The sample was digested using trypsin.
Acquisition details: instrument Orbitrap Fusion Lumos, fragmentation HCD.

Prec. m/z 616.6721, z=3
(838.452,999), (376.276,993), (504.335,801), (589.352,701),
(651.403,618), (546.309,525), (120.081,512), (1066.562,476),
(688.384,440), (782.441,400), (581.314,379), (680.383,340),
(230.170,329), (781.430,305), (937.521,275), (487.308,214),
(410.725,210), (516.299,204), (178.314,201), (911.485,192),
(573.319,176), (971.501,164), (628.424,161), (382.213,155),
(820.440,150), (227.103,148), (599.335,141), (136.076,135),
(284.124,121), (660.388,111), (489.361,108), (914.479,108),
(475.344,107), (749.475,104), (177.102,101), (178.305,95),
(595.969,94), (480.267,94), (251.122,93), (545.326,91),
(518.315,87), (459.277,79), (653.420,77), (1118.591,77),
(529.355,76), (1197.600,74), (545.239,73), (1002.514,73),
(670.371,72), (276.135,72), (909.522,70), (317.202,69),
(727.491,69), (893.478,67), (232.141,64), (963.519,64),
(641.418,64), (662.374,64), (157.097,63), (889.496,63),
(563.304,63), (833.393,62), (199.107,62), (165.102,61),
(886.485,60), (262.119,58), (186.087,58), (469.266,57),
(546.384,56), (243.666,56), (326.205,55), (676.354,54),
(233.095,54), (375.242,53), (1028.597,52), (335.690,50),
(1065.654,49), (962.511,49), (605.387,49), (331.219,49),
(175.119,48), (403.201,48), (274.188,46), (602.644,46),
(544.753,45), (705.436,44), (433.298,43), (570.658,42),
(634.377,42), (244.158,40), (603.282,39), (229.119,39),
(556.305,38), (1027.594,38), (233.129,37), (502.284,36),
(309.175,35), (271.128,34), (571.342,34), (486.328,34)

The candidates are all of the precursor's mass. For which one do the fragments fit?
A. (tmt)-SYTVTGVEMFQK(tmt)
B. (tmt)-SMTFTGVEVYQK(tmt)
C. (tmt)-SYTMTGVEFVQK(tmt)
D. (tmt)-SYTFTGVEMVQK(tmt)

(tmt)-SYTVTGVEMFQK(tmt) (A).

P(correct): 99%
Identified fragments: 120.081 [Imm-F]; 136.076 [Imm-Y]; 157.097 [GV internal]; 229.119 [VE internal]; 230.170 [tag ion]; 244.158 [y(2)-NH3²⁺]; 276.135 [FQ internal]; 317.202 [b(1)]; 326.205 [y(3)²⁺]; 376.276 [y(1)]; 480.267 [b(2)]; 486.328 [y(2)-H2O]; 487.308 [y(2)-NH3]; 504.335 [y(2)]; 563.304 [b(3)-H2O]; 581.314 [b(3)]; 634.377 [y(3)-NH3]; 651.403 [y(3)]; 662.374 [b(4)-H2O]; 676.354 [y(10)-NH3²⁺]; 680.383 [b(4)]; 781.430 [b(5)]; 782.441 [y(4)]; 820.440 [b(6)-H2O]; 838.452 [b(6)]; 893.478 [y(5)-H2O]; 909.522 [a(7)]; 911.485 [y(5)]; 937.521 [b(7)]; 1066.562 [b(8)]; 1197.600 [b(9)]